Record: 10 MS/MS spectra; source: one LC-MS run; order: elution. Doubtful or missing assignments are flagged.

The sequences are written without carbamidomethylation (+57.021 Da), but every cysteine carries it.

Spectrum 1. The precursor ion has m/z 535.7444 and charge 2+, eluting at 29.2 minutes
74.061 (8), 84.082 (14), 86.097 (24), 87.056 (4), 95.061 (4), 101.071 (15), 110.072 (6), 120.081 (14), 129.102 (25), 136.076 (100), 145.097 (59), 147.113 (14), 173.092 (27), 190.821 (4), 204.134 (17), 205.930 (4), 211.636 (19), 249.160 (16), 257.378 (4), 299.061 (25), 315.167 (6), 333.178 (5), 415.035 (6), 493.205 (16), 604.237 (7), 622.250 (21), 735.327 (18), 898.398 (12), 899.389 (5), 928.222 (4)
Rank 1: TAYIECEGK (99%)
Ions assigned:
* 74.061 = a1
* 84.082 = imm(K-NH3)
* 86.097 = imm(L/I)
* 129.102 = y1-H2O
* 136.076 = imm(Y)
* 145.097 = a2
* 147.113 = y1
* 173.092 = b2
* 204.134 = y2
* 315.167 = y3-H2O
* 333.178 = y3
* 493.205 = y4
* 604.237 = y5-H2O
* 622.250 = y5
* 735.327 = y6
* 898.398 = y7

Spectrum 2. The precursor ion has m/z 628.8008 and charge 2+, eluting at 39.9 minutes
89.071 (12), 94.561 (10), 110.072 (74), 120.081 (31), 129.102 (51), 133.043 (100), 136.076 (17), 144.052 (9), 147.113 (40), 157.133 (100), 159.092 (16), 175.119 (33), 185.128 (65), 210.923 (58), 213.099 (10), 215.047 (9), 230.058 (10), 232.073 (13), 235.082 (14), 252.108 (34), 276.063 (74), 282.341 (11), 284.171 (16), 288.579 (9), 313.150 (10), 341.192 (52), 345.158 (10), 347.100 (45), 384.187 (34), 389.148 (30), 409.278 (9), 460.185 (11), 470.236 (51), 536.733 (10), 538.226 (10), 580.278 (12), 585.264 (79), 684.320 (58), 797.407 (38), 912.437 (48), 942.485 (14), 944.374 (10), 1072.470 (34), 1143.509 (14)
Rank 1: IACDLVDEGHK (99%)
Ions assigned:
* 110.072 = imm(H)
* 129.102 = y1-H2O
* 133.043 = imm(C(cam))
* 147.113 = y1
* 157.133 = a2
* 185.128 = b2
* 232.073 = int AC
* 276.063 = int CD
* 284.171 = y2
* 341.192 = y3
* 345.158 = b3
* 347.100 = int ACD
* 389.148 = int CDL
* 460.185 = b4
* 470.236 = y4
* 536.733 = y9^2+
* 585.264 = y5
* 797.407 = y7
* 912.437 = y8
* 1072.470 = y9
* 1143.509 = y10

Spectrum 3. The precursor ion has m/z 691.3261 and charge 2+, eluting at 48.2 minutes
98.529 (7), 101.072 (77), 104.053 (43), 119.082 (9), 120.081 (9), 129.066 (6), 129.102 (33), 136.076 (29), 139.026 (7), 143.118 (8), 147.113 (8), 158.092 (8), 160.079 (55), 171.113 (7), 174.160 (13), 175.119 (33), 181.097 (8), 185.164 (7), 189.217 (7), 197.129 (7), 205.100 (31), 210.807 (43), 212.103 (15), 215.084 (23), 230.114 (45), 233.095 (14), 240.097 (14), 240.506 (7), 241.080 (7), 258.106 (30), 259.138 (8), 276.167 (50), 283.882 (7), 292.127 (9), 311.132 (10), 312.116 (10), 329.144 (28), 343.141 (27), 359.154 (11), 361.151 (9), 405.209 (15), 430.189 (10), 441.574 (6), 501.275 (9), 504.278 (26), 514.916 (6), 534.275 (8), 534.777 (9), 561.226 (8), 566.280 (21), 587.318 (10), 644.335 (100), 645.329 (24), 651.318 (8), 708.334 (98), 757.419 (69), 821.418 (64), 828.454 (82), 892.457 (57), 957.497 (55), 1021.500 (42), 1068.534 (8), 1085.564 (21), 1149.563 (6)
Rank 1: MTQEALGM(+15.99)VETR (99%)
Ions assigned:
* 101.072 = imm(Q)
* 104.053 = imm(M)
* 158.092 = y1-NH3
* 175.119 = y1
* 205.100 = a2
* 215.084 = b2-H2O
* 233.095 = b2
* 259.138 = y2-NH3
* 276.167 = y2
* 329.144 = int QEA
* 343.141 = b3-H2O
* 359.154 = int TQE
* 361.151 = b3
* 405.209 = y3
* 504.278 = y4
* 566.280 = y10-H2O^2+
* 587.318 = y5-CH4SO
* 644.335 = y6-CH4SO
* 651.318 = y5
* 708.334 = y6
* 757.419 = y7-CH4SO
* 821.418 = y7
* 828.454 = y8-CH4SO
* 892.457 = y8
* 957.497 = y9-CH4SO
* 1021.500 = y9
* 1085.564 = y10-CH4SO
* 1149.563 = y10

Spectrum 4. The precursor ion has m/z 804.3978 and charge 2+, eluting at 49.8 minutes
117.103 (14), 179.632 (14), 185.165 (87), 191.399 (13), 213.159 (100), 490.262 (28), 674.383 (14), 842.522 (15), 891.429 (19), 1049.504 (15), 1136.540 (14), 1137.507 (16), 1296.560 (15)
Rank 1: VLVCSGTGCIASGAQK (90%)
Ions assigned:
* 185.165 = a2
* 213.159 = b2
* 490.262 = y5
* 674.383 = y7
* 891.429 = y9
* 1049.504 = y11
* 1136.540 = y12
* 1296.560 = y13

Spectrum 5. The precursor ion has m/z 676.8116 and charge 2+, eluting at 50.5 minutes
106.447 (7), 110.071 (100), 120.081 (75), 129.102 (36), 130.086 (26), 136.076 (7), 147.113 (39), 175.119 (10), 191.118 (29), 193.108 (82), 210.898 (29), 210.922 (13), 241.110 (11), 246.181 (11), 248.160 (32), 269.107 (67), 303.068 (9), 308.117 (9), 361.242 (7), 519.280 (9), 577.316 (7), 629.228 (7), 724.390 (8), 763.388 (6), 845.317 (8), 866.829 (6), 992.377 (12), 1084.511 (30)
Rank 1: HMTGSDFSEITK (99%)
Ions assigned:
* 110.071 = imm(H)
* 120.081 = imm(F)
* 129.102 = y1-H2O
* 130.086 = y1-NH3
* 147.113 = y1
* 241.110 = a2
* 248.160 = y2
* 269.107 = b2
* 361.242 = y3
* 577.316 = y5
* 629.228 = b6
* 724.390 = y6
* 845.317 = b8-H2O
* 992.377 = b9
* 1084.511 = y10

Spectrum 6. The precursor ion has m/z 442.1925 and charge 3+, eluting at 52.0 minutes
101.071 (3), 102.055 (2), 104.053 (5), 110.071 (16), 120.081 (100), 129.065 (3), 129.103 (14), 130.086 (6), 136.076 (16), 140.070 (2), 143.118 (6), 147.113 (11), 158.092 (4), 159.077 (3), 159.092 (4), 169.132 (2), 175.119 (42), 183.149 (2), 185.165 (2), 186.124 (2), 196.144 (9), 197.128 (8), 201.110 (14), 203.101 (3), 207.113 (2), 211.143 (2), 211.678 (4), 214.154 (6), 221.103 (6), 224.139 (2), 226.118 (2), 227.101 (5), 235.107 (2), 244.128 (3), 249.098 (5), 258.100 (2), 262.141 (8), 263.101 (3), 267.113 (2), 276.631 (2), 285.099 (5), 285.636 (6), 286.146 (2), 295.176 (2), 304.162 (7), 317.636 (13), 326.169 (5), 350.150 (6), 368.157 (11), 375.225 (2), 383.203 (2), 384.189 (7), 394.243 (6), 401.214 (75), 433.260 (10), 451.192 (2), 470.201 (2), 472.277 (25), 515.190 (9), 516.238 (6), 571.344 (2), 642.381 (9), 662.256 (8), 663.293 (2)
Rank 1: TEHM(+15.99)FFDPER (99%)
Ions assigned:
* 102.055 = imm(E)
* 104.053 = imm(M)
* 110.071 = imm(H)
* 120.081 = imm(F)
* 158.092 = y1-NH3
* 175.119 = y1
* 201.110 = y3^2+
* 203.101 = a2
* 227.101 = int PE
* 235.107 = int FD-CO
* 249.098 = b4-H2O^2+
* 258.100 = b4^2+
* 263.101 = int FD
* 285.099 = int HM(+15.99)
* 286.146 = y2-H2O
* 304.162 = y2
* 350.150 = b3-H2O
* 368.157 = b3
* 383.203 = y3-H2O
* 384.189 = y3-NH3
* 401.214 = y3
* 451.192 = b4-CH4SO
* 470.201 = y7-H2O^2+
* 515.190 = b4
* 516.238 = y4
* 662.256 = b5

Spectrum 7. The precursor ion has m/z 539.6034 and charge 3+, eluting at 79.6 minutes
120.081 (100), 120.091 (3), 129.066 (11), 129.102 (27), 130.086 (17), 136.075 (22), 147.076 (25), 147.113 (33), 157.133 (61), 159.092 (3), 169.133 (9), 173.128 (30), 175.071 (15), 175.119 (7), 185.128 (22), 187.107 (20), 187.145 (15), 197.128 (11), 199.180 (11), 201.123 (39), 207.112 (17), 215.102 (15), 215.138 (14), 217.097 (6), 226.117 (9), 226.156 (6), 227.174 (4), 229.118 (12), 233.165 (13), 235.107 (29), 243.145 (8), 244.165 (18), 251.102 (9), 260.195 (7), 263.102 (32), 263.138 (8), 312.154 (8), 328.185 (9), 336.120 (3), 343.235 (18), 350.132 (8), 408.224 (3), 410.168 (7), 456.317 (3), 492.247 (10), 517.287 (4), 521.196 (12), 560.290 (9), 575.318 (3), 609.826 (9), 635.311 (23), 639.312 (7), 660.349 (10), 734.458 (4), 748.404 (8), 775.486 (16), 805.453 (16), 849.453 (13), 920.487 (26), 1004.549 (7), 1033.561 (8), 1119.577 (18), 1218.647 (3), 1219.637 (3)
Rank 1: SSFDFIDGYNKPVK (90%)
Ions assigned:
* 120.081 = imm(F)
* 129.102 = y1-H2O
* 130.086 = y1-NH3
* 136.075 = imm(Y)
* 147.076 = a2
* 147.113 = y1
* 175.071 = b2
* 336.120 = int DGY
* 343.235 = y3
* 350.132 = int SFD
* 410.168 = int FDF
* 517.287 = y9^2+
* 805.453 = y7
* 920.487 = y8
* 1033.561 = y9

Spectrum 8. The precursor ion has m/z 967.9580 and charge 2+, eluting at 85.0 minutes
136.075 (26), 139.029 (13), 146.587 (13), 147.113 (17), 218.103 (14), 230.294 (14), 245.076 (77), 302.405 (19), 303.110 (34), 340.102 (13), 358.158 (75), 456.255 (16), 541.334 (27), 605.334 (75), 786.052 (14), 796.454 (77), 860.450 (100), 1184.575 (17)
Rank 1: EDLITDDCLPGTPTM(+15.99)LK (90%)
Ions assigned:
* 147.113 = y1
* 245.076 = b2
* 358.158 = b3
* 541.334 = y5-CH4SO
* 605.334 = y5
* 796.454 = y8-CH4SO
* 860.450 = y8

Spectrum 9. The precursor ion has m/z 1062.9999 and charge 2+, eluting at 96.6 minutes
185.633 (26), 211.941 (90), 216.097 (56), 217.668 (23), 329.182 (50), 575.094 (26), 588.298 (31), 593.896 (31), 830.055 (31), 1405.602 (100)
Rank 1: SQIIMFPGGFSAGDEPEGSAK (60%)
Ions assigned:
* 216.097 = b2
* 329.182 = b3
* 588.298 = y6
* 1405.602 = y15

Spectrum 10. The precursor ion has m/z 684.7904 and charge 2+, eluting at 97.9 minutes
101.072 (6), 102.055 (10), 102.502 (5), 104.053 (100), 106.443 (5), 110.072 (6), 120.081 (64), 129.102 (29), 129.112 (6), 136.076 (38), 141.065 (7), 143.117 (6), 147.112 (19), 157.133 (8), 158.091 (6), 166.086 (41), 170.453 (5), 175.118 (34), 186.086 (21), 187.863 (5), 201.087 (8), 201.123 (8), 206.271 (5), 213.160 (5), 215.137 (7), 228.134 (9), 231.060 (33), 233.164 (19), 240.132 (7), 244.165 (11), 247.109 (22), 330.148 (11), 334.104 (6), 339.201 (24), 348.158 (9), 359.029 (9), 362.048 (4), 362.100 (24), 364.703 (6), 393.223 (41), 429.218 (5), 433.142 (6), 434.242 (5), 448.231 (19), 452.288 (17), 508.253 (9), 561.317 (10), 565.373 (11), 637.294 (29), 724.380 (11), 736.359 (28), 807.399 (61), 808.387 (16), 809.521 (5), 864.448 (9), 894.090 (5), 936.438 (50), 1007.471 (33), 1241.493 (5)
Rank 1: DDMAEAVEDAFR (99%)
Ions assigned:
* 102.055 = imm(E)
* 104.053 = imm(M)
* 120.081 = imm(F)
* 129.112 = imm(R)
* 158.091 = y1-NH3
* 175.118 = y1
* 201.087 = int AE
* 231.060 = b2
* 334.104 = a3
* 362.100 = b3
* 393.223 = y3
* 433.142 = b4
* 508.253 = y4
* 637.294 = y5
* 736.359 = y6
* 807.399 = y7
* 936.438 = y8
* 1007.471 = y9

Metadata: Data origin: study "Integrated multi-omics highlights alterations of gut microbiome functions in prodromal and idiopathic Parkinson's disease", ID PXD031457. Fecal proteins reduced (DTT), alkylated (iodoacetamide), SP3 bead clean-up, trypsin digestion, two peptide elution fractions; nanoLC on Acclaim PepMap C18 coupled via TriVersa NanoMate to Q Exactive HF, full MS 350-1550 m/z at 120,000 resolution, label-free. The sample: organism: human gut metagenome; material: feces. Enzyme: trypsin. Instrument: Q Exactive HF.